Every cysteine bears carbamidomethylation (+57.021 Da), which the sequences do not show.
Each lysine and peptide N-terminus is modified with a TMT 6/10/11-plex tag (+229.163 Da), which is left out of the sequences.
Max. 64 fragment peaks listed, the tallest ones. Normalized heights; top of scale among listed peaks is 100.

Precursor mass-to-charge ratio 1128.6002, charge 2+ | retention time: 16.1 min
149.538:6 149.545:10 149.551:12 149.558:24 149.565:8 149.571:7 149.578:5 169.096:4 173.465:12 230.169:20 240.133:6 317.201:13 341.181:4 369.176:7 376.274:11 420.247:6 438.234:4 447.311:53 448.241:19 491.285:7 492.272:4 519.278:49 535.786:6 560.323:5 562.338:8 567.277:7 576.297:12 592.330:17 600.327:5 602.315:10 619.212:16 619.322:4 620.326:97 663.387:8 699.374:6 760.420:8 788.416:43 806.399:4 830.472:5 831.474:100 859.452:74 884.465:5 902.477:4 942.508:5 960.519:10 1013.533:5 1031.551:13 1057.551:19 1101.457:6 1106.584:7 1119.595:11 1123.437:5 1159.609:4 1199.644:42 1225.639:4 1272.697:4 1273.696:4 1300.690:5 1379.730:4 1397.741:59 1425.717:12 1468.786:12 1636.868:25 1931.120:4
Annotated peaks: 376.274 is y1 | 447.311 is y2 | 562.338 is y3 | 663.387 is y4 | 831.474 is y6 | 960.519 is y7 | 1031.551 is y8 | 1199.644 is y10 | 600.327 is y10^2 | 1300.690 is y11 | 1397.741 is y12 | 699.374 is y12^2 | 1468.786 is y13 | 1636.868 is y15 | 317.201 is b1 | 448.241 is b2 | 519.278 is b3 | 620.326 is b4 | 788.416 is b6 | 859.452 is b7 | 1057.551 is b9 | 1225.639 is b11 | 1425.717 is b13 | 942.508 is y7-H2O | 1013.533 is y8-H2O | 1379.730 is y12-H2O | 602.315 is b4-H2O | 420.247 is a2 | 491.285 is a3 | 592.330 is a4 | 760.420 is a6 | 1119.595 is parent-H2O^2 | 169.096 is int(PA) | 240.133 is int(PAA) | 341.181 is int(ATPA) | 369.176 is int(PAAE) | 438.234 is int(PAAPT) | 567.277 is int(PTPAAE) | 230.169 is cleaved tag
Sequences that fit:
  SMATPAAPTPAAEPATDAK (almost certain, 99%)
Modified residues: only the fixed ones | Elemental formula: C92[13C]8H164N22[15N]2O32S | Theoretical neutral mass: 2255.1873 Da | Explained intensity: 82% | From protein: Putative high mobility group protein (CTHT_0060550, G0SF24) | Observed mass: 2255.186 Da

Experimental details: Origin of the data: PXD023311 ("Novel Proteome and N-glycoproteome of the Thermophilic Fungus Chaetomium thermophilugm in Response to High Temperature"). The sample analysed here came from Thermochaetoides thermophila. The sample: strain: CGMCC 3.17990; material: mycelium; medium: CCM medium; time: 3 days growth; temperature: 30, 50 and 55 °C mixed in one TMT set; fraction: 12. Digested with trypsin. The spectra come from Q Exactive Plus, and fragmentation was by HCD.